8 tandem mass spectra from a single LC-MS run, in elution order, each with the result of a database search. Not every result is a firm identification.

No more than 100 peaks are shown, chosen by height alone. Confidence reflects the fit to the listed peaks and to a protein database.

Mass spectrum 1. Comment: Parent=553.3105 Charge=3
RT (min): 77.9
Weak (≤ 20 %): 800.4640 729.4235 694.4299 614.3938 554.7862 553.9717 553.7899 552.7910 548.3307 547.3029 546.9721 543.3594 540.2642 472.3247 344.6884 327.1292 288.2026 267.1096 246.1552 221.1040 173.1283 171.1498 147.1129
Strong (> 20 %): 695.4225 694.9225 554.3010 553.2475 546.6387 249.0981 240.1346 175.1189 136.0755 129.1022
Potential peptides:
1. QKAAEKAEADAALIAR at M+2: high
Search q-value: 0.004 | Observed mass: 1656.910 Da (M+2 peak) | Residues whose order the peaks leave open: Q1-E8
Peak identities:
| m/z | ion |
|---|---|
| 175.1189 | y1 |
| 240.1346 | b2-17 |
| 546.6387 | precursor-18^3 |
| 472.3247 | y4 |
| 546.9721 | precursor-18^3 iso1 |
| 614.3938 | y6 |
| 729.4235 | y7 |
| 800.4640 | y8 |
| 547.3029 | precursor-18^3 iso2 |
| 246.1552 | y2 |
| 543.3594 | y5 |

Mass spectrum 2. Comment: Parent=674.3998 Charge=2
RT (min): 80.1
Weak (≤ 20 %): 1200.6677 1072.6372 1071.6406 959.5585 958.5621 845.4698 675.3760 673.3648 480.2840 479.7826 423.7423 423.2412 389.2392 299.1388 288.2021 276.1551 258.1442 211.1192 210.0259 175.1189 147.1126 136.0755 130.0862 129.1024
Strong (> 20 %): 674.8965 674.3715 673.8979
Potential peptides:
1. ARPHQLAALIEK at M+1: high
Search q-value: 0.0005 | Observed mass: 1346.785 Da (M+1 peak) | Residues whose order the peaks leave open: A1-A8
Peak identities:
| m/z | ion |
|---|---|
| 673.8979 | precursor^2 |
| 423.2412 | b8^2 |
| 479.7826 | b9^2 |
| 147.1126 | y1 |
| 129.1024 | y1-18 |
| 276.1551 | y2 |
| 958.5621 | b9 |
| 258.1442 | y2-18 |
| 423.7423 | b8^2 iso1 |
| 1071.6406 | b10 |
| 480.2840 | b9^2 iso1 |
| 389.2392 | y3 |
| 211.1192 | b2-17 |
| 1072.6372 | b10 iso1 |
| 130.0862 | y1-17 |
| 959.5585 | b9 iso1 |
| 845.4698 | b8 |

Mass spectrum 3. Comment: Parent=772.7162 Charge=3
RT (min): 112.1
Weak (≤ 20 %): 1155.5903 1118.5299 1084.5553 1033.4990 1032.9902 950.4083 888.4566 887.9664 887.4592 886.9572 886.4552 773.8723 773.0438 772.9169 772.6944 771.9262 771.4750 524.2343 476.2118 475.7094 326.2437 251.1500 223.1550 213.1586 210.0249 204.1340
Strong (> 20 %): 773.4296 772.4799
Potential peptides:
1. HIGHDFENPLAWSHNKVEGK at M+1: high
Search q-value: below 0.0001 | Observed mass: 2315.127 Da (M+1 peak) | Residues whose order the peaks leave open: H1-I2, G3-N8, W12-E18, G19-K20
Peak identities:
| m/z | ion |
|---|---|
| 223.1550 | a2 |
| 475.7094 | b8^2 |
| 1032.9902 | y18^2 |
| 524.2343 | b9^2 |
| 1033.4990 | y18^2 iso1 |
| 251.1500 | b2 |
| 1155.5903 | y10 |
| 950.4083 | b8 |
| 476.2118 | b8^2 iso1 |
| 204.1340 | y2 |
| 1084.5553 | y9 |

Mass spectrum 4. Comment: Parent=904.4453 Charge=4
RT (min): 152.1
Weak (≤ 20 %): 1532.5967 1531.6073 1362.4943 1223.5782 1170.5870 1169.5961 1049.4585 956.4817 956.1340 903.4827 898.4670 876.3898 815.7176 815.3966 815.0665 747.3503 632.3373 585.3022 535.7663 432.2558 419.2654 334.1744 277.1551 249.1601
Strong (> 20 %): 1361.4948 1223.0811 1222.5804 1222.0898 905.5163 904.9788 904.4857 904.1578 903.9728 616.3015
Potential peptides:
1. HYQKVEGLDVPESFVTHRDNATVIEMPGTEGR at M+3: low
Observed mass: 3613.752 Da (M+3 peak)
Peak identities:
| m/z | ion |
|---|---|
| 1222.0898 | y22^2 |
| 616.3015 | y6 |
| 334.1744 | int. SFV |
| 815.3966 | b14^2 |
| 535.7663 | b9^2 |
| 1169.5961 | b10 |
| 585.3022 | b10^2 |
| 876.3898 | y8 |
| 815.0665 | y22^3 |
| 747.3503 | y7 |

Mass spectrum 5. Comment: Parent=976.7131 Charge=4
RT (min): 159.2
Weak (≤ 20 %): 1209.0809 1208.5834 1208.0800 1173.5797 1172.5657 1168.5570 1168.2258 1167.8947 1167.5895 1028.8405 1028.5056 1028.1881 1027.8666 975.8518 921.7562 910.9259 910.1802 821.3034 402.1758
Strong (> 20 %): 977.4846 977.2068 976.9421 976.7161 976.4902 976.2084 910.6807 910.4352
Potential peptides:
1. TYHGC[Carbamidomethyl]AMPVQTQLASIAAWQDEAHVRENRDQYR at M+2: low
Observed mass: 3902.823 Da (M+2 peak)
Peak identities:
| m/z | ion |
|---|---|
| 976.2084 | precursor^4 |
| 910.6807 | y31^4 iso2 |
| 910.4352 | y31^4 iso1 |
| 910.9259 | y31^4 iso3 |
| 910.1802 | y31^4 |
| 1208.5834 | y20^2 iso1 |
| 821.3034 | b7 |
| 402.1758 | b3 |
| 1208.0800 | y20^2 |
| 1172.5657 | y19^2 |
| 1209.0809 | y20^2 iso2 |
| 1027.8666 | y26^3 |

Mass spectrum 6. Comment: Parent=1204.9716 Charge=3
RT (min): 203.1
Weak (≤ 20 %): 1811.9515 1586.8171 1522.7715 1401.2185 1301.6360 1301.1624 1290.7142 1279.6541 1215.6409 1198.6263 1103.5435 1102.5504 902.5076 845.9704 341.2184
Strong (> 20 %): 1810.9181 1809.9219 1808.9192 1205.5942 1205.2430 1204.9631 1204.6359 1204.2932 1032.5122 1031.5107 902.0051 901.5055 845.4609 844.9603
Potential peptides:
1. LGAVVKEISLPN[Deamidated]MQHAIPAYYVIAPAEASSNLSR at M+2: low
2. LGAVVKEISLPNMQ[Deamidated]HAIPAYYVIAPAEASSNLSR at M+2: very low
3. LGAVVKEISLPNMQHAIPAYYVIAPAEASSNLSR at M+3: very low
Observed mass: 3611.893 Da (M+2 peak)
Peak identities for the leading candidate:
| m/z | ion |
|---|---|
| 1809.9219 | y17 iso1 |
| 1808.9192 | y17 |
| 1031.5107 | y10 |
| 902.0051 | b17^2 |
| 1810.9181 | y17 iso2 |
| 845.4609 | b16^2 |
| 1032.5122 | y10 iso1 |
| 1102.5504 | y11 |
| 902.5076 | b17^2 iso1 |
| 1301.1624 | y24^2 |
| 1215.6409 | y12 |
| 1198.6263 | b22^2 |
| 1401.2185 | y26^2 |
| 341.2184 | b4 |
| 1290.7142 | b24^2 |

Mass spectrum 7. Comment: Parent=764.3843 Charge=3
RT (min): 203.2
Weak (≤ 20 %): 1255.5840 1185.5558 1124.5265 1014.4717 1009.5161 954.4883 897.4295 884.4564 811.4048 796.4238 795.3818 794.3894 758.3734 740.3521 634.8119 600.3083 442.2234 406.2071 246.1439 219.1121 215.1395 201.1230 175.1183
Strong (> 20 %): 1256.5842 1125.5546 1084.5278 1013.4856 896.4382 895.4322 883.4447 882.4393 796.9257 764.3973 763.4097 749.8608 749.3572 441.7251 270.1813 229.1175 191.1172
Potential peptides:
1. NSRPLENAMATTQTILTSDNI at M+1: high
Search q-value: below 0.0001 | Observed mass: 2290.131 Da (M+1 peak) | Residues whose order the peaks leave open: N1-N7, T12-T14, I15-D19, N20-I21
Peak identities:
| m/z | ion |
|---|---|
| 882.4393 | b8 |
| 441.7251 | b8^2 |
| 1013.4856 | b9 |
| 1084.5278 | b10 |
| 883.4447 | b8 iso1 |
| 749.3572 | b14-18^2 |
| 749.8608 | b14-18^2 iso1 |
| 229.1175 | y2-17 |
| 442.2234 | b8^2 iso1 |
| 634.8119 | b12-18^2 |
| 219.1121 | b4-18^2 |
| 215.1395 | int. TI |
| 758.3734 | b14^2 |
| 1185.5558 | b11 |
| 794.3894 | b7-17 |
| 811.4048 | b7 |
| 406.2071 | b7^2 |
| 246.1439 | y2 |
| 1014.4717 | b19-17^2 |

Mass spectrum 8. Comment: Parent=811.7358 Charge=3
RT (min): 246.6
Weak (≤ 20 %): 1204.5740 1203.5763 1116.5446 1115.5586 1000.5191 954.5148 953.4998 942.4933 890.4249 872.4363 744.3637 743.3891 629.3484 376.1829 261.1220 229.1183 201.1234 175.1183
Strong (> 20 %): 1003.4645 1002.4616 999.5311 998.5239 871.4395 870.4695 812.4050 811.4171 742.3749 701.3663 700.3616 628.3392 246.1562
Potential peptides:
1. TPLMVLATSC[Carbamidomethyl]ELLMENPGLDAR at M+2: high
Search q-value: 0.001 | Observed mass: 2432.186 Da (M+2 peak) | Residues whose order the peaks leave open: T1-E11, P17-D20
Peak identities:
| m/z | ion |
|---|---|
| 628.3392 | y6 |
| 871.4395 | y8 |
| 1002.4616 | y9 |
| 246.1562 | y2 |
| 742.3749 | y7 |
| 1003.4645 | y9 iso1 |
| 629.3484 | y6 iso1 |
| 1115.5586 | y10 |
| 1203.5763 | b11 |
| 872.4363 | y8 iso1 |
| 229.1183 | int. LD |
| 175.1183 | y1 |
| 1204.5740 | b11 iso1 |
| 201.1234 | int. LD-28 |

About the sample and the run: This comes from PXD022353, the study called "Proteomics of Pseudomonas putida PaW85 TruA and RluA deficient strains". Species sampled: Pseudomonas putida KT2440. The sample: strain: PaW85 (KT2440 isogenic); material: whole cells; genotype: truA deletion; medium: M9 glucose + casamino acids; time: mid-log phase. The protein sample was treated with trypsin for digestion. Spectra from LTQ Orbitrap XL.